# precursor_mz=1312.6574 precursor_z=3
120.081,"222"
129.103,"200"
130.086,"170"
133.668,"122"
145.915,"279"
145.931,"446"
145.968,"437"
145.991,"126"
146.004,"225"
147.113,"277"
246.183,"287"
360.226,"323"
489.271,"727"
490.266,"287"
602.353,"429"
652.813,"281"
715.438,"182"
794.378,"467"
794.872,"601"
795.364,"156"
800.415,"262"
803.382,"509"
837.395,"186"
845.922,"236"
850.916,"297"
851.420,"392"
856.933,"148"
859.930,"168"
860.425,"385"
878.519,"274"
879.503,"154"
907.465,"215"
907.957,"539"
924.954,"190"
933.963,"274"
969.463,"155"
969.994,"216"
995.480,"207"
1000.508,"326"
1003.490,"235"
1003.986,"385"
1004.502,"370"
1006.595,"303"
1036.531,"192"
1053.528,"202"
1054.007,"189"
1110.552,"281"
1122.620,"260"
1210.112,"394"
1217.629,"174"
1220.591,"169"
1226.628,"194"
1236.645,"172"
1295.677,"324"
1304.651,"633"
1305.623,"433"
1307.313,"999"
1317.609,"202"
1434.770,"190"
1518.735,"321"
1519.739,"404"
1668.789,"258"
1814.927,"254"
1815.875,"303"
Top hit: TGENNGAIDRYIVDSLFASVTNTNFDDKYLIENVK
Certainty: probable, 90%
Alternative assignments: none in contention
Modified residues: none | Formula: C173H267N45O60 | Precursor mass error: +7.1 ppm | Cleavages seen: 16 of 34 | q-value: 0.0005 | Source protein: Hydroxylamine reductase (hcp, Q6LZA9) | Protein's organism: Methanococcus maripaludis | Residues whose order the peaks leave open: T1-I12, V13-D14, F17-A18, S19-V20, N22-F25
Explained peaks: 147.113 is y1 | 246.183 is y2 | 360.226 is y3 | 489.271 is y4 | 602.353 is y5 | 715.438 is y6 | 878.519 is y7 | 1006.595 is y8 | 1236.645 is y10 | 856.933 is y14^2 | 907.465 is y15^2 | 1000.508 is y17^2 | 1304.651 is b12 | 652.813 is b12^2 | 1518.735 is b14 | 803.382 is b15^2 | 859.930 is b16^2 | 129.103 is y1-H2O | 130.086 is y1-NH3 | 794.378 is b15-H2O^2 | 794.872 is b15-NH3^2 | 850.916 is b16-H2O^2 | 851.420 is b16-NH3^2 | 924.954 is b17-NH3^2 | 1003.490 is b19-H2O^2 | 1003.986 is b19-NH3^2 | 1053.528 is b20-NH3^2 | 120.081 is immonium F | 1519.739 is b14 iso1

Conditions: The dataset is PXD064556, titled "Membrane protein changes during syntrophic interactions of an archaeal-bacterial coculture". Organisms in this study: Nitratidesulfovibrio vulgaris str. Hildenborough and Methanococcus maripaludis S2. Sample details: treatment: monoculture; material: whole cells; medium: CCMA medium, anaerobic, 37 °C; time: stationary phase. Protease for the digest: trypsin. The instrument in this experiment was Orbitrap Exploris 480; ions were fragmented by HCD.